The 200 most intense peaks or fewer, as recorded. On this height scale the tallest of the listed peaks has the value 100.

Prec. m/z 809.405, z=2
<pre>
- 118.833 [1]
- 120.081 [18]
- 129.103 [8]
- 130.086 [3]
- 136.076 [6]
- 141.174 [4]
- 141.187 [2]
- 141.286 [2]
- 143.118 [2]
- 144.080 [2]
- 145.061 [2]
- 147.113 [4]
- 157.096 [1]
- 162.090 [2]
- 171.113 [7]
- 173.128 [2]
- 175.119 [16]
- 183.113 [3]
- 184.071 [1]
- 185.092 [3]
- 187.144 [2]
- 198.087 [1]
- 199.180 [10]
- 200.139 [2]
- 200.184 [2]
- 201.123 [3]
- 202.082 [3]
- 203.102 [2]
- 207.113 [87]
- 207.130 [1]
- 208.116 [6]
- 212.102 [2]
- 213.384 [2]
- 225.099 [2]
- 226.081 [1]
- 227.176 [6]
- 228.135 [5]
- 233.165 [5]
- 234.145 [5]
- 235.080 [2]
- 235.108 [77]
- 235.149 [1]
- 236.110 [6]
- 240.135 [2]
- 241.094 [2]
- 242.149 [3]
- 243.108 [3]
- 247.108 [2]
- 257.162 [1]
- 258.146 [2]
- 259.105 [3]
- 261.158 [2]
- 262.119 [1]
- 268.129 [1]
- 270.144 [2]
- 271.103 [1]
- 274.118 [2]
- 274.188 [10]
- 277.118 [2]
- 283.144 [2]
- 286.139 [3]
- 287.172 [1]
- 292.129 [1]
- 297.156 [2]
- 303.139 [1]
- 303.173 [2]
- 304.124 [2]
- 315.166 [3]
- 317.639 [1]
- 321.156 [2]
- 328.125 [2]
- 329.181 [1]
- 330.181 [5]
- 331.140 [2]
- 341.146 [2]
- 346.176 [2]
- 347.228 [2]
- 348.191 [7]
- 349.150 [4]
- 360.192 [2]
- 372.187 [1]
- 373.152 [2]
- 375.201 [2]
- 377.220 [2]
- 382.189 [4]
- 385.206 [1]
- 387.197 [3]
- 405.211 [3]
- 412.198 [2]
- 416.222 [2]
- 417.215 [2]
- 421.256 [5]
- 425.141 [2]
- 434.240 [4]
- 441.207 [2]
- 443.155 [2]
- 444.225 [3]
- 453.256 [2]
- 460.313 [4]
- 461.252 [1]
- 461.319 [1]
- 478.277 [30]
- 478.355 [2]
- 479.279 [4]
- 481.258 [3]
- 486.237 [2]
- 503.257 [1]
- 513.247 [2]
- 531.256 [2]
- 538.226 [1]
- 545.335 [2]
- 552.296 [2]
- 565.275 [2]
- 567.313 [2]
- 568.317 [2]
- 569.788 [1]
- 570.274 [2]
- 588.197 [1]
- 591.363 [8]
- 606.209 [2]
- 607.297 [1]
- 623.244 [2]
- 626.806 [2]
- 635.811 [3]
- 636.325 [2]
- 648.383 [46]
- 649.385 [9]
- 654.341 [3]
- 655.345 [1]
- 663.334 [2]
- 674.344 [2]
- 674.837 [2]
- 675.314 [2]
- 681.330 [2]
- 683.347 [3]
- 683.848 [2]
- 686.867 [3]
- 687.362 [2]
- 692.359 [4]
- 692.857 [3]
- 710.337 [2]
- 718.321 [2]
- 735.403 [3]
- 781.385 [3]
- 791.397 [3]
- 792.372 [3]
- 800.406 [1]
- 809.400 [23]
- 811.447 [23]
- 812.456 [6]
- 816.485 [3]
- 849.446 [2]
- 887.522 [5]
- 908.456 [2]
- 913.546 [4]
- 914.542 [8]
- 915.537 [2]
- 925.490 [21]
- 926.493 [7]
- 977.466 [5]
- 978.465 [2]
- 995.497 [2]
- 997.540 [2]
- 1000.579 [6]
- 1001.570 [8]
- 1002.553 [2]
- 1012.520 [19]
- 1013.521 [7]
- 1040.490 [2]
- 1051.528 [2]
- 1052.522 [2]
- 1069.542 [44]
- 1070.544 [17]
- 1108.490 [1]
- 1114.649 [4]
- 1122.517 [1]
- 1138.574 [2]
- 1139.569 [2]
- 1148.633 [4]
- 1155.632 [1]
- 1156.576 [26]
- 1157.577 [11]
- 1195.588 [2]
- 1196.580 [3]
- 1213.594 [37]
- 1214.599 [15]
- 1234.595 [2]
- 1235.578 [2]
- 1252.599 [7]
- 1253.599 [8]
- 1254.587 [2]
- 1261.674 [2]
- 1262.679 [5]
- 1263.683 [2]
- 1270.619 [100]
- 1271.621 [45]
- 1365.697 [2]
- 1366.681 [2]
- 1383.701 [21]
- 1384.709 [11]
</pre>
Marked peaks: y1 +R (175.119); y2 +V (274.188); y3 +F (421.256); y4 +G (478.277); y5 +L (591.363); y6 +G (648.383); y7 +Y (811.447); y8 +N (925.490); y9 +S (1012.520); y10 +G (1069.542); y11 +S (1156.576); y12 +G (1213.594); y12(2+) (607.297); y13 +G (1270.619); y13(2+) (635.811); y14 +L (1383.701); y14(2+) (692.359); b2 +SF (235.108); b3 +L (348.191); b4 +G (405.211); y2-NH3 (257.162); y4-NH3 (461.252); y8-NH3 (908.456); y9-NH3 (995.497); y10-H2O (1051.528); y10-NH3 (1052.522); y11-H2O (1138.574); y11-H2O(2+) (569.788); y11-NH3(2+) (570.274); y12-H2O (1195.588); y12-NH3 (1196.580); y13-H2O (1252.599); y13-NH3 (1253.599); y13-H2O(2+) (626.806); y14-H2O (1365.697); y14-NH3 (1366.681); y14-H2O(2+) (683.347); b3-H2O (330.181); b5-H2O (444.225); b6-H2O (531.256); b8-H2O (675.314); b12-H2O (1122.517); a2 (207.113); a4 (377.220); p-H2O(2+) (800.406); p(2+) (809.400); LG-CO internal (143.118); GS internal (145.061); LG internal (171.113); SN-H2O internal (184.071); SN internal (202.082); LGG internal (228.135); FL-CO internal (233.165); GSN-H2O internal (241.094); GSN internal (259.105); FL internal (261.158); LGGS internal (315.166); FLGG internal (375.201); imm(F) (120.081); imm(Y) (136.076); a2 M+1 (208.116); b2 M+1 (236.110); y4 M+1 (479.279); y6 M+1 (649.385); y14-H2O(2+) M+1 (683.848); y14(2+) M+1 (692.857); y7 M+1 (812.456); y8 M+1 (926.493); y9 M+1 (1013.521); y10 M+1 (1070.544); y11-H2O M+1 (1139.569); y11 M+1 (1157.577); y12 M+1 (1214.599); y13 M+1 (1271.621); y14 M+1 (1384.709)
Peptide matches:
#1 SFLGGSGSNYGLGFVR, 99%
PTMs: none
Molecular formula: C73H108N20O22
Bonds covered: 14 of 15
Measured neutral mass: 1616.795 Da
Probable second peptide in the scan: LLQNFSPNEILISK, charge 2, m/z 808.46; its peaks: y1 (147.113); b2 (227.176); y2 (234.145); y3 (347.228); y4 (460.313); y7 (816.485); y11 (1261.674)

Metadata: The material is from Maribacter sp. MAR_2009_72. The sample: strain: MAR_2009_72 (DSM 29384); material: cells; medium: HaHa_100V with 0.3 g/L casamino acids; treatment: galactose; dose: 2 g/L; time: harvest at OD600 0.25. Cleaved with trypsin. Fragmentation by HCD; spectra measured on Q Exactive HF.